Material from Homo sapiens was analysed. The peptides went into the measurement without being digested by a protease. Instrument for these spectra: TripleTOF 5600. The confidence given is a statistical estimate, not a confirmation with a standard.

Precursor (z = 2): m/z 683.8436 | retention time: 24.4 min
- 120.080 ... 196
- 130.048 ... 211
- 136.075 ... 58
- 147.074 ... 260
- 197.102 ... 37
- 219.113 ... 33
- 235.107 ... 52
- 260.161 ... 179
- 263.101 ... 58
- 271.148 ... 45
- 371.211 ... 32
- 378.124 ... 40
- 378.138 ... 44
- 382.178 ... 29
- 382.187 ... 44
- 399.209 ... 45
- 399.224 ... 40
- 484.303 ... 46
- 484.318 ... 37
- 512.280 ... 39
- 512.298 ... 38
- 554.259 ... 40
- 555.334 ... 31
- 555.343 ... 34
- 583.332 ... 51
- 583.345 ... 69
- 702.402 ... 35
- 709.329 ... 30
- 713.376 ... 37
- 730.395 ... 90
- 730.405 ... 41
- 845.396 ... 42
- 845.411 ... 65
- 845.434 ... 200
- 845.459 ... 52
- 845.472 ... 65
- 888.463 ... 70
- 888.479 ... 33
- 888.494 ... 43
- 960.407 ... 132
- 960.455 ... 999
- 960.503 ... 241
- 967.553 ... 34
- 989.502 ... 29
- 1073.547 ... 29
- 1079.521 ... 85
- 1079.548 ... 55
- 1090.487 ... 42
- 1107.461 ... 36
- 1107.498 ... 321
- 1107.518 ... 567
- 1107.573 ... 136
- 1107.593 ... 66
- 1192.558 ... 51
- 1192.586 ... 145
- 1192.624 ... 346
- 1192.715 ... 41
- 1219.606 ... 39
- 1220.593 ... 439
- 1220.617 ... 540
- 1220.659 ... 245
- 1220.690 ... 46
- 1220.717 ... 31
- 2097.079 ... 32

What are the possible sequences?
GRGQIAFDDFIQ [firm, 99%]

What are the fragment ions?
120.080 immonium F, 130.048 y1-NH3, 147.074 y1, 197.102 b2-NH3, 219.113 int. AF, 235.107 int. FD-CO, 260.161 y2, 263.101 int. FD, 271.148 b3, 371.211 a4, 378.124 int. FDD, 382.187 b4-NH3, 399.209 b4, 484.303 a5, 512.298 b5, 554.259 b10(2+), 555.334 a6, 583.332 b6, 702.402 a7, 713.376 b7-NH3, 730.395 b7, 845.434 b8, 960.455 b9, 1079.521 y9-NH3, 1090.487 b10-NH3, 1107.518 b10, 1192.624 a11, 1220.617 b11

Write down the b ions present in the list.
b3, b4, b5, b6, b7, b8, b9, b10 and b11.

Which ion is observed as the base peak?
At m/z 960.455: b9, corresponding to the first 9 residues (GRGQIAFDD), charge 1+.

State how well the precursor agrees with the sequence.
Calculation gives m/z 683.8411, hence an error of +3.6 ppm.

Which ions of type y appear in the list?
y1 and y2.